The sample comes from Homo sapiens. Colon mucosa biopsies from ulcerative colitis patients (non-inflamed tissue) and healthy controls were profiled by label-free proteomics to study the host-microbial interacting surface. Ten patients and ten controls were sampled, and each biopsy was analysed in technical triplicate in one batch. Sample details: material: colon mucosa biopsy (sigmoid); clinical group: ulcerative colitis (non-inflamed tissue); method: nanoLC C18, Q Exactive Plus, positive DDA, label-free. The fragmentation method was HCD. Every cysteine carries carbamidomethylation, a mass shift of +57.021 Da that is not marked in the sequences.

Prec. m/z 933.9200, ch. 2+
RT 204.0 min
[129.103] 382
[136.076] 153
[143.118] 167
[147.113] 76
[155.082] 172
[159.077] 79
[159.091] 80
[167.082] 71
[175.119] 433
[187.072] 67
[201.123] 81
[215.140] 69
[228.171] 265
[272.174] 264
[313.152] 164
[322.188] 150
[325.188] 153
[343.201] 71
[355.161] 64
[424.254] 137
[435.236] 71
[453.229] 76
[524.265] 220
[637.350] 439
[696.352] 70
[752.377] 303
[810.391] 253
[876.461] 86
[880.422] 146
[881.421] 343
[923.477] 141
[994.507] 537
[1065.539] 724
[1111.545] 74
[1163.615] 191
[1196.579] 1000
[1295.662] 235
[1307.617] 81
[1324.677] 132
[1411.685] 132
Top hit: GEDGPSQMALEDLAMFR
Reliability: 0.99
Lower-ranked matches: none found
Mass error: -1.8 ppm | From protein: Transketolase (TKT, P29401) | Position in protein: 422-438
Assignments: 155.08 -> int(GP), 159.08 -> a2+, 175.12 -> y1+, 187.07 -> b2+, 313.15 -> int(PSQ), 322.19 -> y2+, 453.23 -> y3+, 524.27 -> y4+, 637.35 -> y5+, 752.38 -> y6+, 881.42 -> y7+, 994.51 -> y8+, 1065.54 -> y9+, 1196.58 -> y10+, 1307.62 -> y11-NH3+, 1411.69 -> y12+